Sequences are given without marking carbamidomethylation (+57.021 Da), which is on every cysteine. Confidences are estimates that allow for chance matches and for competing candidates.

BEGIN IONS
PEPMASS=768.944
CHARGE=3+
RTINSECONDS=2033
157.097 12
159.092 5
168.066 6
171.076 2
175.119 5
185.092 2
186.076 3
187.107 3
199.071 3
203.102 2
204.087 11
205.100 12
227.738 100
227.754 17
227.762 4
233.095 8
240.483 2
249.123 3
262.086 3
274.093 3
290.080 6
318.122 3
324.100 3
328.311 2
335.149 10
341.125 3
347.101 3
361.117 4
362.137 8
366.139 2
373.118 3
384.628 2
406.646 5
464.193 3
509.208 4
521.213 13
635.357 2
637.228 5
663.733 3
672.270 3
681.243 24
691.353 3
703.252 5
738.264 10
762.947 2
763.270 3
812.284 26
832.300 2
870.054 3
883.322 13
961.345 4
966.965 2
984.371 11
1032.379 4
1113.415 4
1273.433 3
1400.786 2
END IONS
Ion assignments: 175.119 = y1 +R | 335.149 = y2 +C | 464.193 = y3 +E | 521.213 = y4 +G | 681.243 = y5 +C | 341.125 = y5^2+ | 812.284 = y6 +M | 406.646 = y6^2+ | 883.322 = y7 +A | 984.371 = y8 +T | 1113.415 = y9 +E | 1273.433 = y10 +C | 637.228 = y10^2+ | 233.095 = b2 +TM | 362.137 = b3 +E | 509.208 = b4 +F | 672.270 = b5 +Y | 832.300 = b6 +C | 961.345 = b7 +E | 1032.379 = b8 +A | 318.122 = y2-17 | 663.733 = y11-18^2+ | 205.100 = a2 | 762.947 = precursor-18^3+ | 763.270 = precursor-17^3+ | 262.086 = internal CE-28 | 290.080 = internal CE | 324.100 = internal YC | 347.101 = internal CGE | 361.117 = internal CEA
Matches:
1. TMEFYCEACETAMCGECR 99%
PTMs: only the fixed ones
Formula: C90H137N25O34S6
Calculated mass: 2303.8084 Da

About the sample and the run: Protein cleavage by trypsin. Fragmented using HCD.